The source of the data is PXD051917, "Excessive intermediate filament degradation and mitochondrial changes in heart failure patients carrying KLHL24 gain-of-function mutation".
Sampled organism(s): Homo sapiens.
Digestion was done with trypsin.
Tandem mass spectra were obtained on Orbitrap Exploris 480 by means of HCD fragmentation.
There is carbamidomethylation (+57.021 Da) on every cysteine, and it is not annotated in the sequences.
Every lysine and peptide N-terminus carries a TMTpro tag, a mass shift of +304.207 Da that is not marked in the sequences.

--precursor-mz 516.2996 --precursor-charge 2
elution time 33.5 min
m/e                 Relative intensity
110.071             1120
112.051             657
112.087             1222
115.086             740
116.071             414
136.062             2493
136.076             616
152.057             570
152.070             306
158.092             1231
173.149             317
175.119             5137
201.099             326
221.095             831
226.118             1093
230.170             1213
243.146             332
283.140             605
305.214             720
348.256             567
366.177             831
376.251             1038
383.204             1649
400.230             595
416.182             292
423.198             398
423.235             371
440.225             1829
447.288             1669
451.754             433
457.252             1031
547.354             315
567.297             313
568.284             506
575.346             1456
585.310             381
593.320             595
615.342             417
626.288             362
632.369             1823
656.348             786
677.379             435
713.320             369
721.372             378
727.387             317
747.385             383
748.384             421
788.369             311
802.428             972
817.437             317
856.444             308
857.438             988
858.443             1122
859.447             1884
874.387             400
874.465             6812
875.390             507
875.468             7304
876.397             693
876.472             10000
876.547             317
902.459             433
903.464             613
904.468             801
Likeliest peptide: AAQGPQR
Confidence: 98%
PTMs: only the fixed ones | Elemental formula: C37[13C]7H75N13[15N]2O13 | Theoretical neutral mass: 1030.5844 Da | Error: +0.2 ppm | Intensity explained: 31% | Cleavages seen: 5 of 6 | Measured neutral mass: 1030.585 Da | Order not shown by the fragments: P5-Q6
Fragment ions: 112.09 -> imm(R-NH3); 158.09 -> y1-NH3; 175.12 -> y1; 283.14 -> QGP internal; 305.21 -> tag ion; 348.26 -> a1; 376.25 -> b1; 383.20 -> y3-NH3; 400.23 -> y3; 440.23 -> y4-NH3; 447.29 -> b2; 457.25 -> y4; 547.35 -> a3; 568.28 -> y5-NH3; 575.35 -> b3; 585.31 -> y5; 615.34 -> b4-NH3; 632.37 -> b4; 656.35 -> y6